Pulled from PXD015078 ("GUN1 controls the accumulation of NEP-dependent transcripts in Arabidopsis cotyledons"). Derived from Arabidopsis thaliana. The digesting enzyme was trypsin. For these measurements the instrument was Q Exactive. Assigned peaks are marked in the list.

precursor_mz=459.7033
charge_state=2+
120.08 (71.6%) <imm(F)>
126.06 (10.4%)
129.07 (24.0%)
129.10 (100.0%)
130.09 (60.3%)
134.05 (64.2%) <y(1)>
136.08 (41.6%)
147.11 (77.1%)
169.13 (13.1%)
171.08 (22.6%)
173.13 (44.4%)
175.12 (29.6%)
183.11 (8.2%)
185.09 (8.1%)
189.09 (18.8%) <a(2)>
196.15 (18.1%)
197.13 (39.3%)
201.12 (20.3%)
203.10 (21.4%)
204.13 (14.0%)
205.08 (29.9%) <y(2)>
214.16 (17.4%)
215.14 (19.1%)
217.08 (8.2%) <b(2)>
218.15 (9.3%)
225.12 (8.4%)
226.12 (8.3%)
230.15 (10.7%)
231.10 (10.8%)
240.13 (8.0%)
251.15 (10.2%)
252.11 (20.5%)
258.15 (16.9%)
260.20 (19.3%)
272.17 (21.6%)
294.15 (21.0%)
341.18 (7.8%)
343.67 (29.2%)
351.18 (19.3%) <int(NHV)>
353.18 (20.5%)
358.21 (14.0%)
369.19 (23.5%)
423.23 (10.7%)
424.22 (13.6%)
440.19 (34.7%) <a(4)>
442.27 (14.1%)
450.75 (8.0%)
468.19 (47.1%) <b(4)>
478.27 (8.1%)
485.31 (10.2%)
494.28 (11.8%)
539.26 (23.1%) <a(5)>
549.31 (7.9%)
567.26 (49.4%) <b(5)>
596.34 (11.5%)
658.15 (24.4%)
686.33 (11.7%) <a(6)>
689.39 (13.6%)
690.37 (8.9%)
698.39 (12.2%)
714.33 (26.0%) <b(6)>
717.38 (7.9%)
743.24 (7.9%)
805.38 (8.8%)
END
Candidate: SENHVFAD
Estimated confidence: 0.98
Other possibilities: none found
PTMs: none; Formula: C39H55N11O15; Mass error: +4.5 ppm; Share of listed intensity explained: 28%; Cleavages seen: 5 of 7; Taxon: Arabidopsis thaliana; Precursor neutral mass: 917.392 Da; Stretches of unproven order: S1-E2, N3-H4